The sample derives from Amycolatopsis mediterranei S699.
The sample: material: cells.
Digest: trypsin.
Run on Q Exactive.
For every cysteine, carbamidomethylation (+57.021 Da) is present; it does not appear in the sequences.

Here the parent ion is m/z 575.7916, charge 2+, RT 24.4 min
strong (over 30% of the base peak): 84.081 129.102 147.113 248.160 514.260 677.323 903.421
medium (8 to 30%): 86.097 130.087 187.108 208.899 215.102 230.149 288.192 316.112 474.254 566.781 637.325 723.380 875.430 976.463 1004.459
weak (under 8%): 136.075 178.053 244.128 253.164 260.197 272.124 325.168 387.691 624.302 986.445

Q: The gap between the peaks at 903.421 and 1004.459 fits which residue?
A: The observed gap, 101.038, agrees with the residue mass of threonine (T), 101.048.

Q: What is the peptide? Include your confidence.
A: IREDYPETK [confident, 99%]

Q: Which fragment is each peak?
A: immonium K-NH3 at 84.081, immonium L/I at 86.097, y1-H2O at 129.102, y1-NH3 at 130.087, immonium Y at 136.075, y1 at 147.113, y2-H2O at 230.149, y2 at 248.160, b2-NH3 at 253.164, b6^2 at 387.691, y4 at 474.254, b4 at 514.260, p-H2O^2 at 566.781, y5 at 637.325, b5 at 677.323, b7 at 903.421, b8-H2O at 986.445, b8 at 1004.459

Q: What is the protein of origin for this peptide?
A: Glycosyl transferase (RAM_01175, A0A9R0U5N7), residues 501 to 509.

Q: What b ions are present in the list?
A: b4, b5, b6, b7 and b8.